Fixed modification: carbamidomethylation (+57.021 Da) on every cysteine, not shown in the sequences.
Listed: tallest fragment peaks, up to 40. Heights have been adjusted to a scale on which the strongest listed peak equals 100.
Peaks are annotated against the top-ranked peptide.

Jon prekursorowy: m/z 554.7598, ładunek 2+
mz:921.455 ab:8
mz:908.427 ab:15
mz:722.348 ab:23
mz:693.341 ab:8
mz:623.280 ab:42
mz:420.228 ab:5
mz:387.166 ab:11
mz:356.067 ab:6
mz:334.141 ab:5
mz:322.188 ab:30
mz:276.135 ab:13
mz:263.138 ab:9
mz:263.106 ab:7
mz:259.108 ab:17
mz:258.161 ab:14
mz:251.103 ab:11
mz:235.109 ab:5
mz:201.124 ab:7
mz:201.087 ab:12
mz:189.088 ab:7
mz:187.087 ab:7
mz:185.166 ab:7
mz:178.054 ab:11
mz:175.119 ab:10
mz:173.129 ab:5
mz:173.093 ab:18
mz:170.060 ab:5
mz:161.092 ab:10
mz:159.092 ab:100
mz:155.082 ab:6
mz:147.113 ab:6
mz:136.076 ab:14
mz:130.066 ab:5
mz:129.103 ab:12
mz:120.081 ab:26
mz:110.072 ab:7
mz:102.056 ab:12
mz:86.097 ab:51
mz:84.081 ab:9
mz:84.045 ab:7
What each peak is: 175.12 y1 +R | 322.19 y2 +F | 623.28 y5 +GED | 722.35 y6 +V | 908.43 y7 +W | 201.09 b2 +AE | 387.17 b3 +W | 173.09 a2 | 84.05 immonium E-H2O | 102.06 immonium E | 120.08 immonium F | 159.09 immonium W
Best match: AEWVGEDFR (near certain, 99%)
Chemical formula: C50H69N13O16; Error: +5.9 ppm; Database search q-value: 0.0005; Protein: Aerolysin-like C-terminal domain-containing protein (NEMVEDRAFT_v1g244996, A7SFW2); Residues: 226-234; Protein's organism: Nematostella vectensis; Order not shown by the fragments: A1-E2, G5-D7

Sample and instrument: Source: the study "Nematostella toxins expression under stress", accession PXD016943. Sample species: Nematostella vectensis. Conditions of this sample: material: whole polyps (3 females pooled); strain: North Carolina population; treatment: control (20 °C, normal conditions). The sample was digested using trypsin. Recorded with HCD fragmentation (instrument: Q Exactive).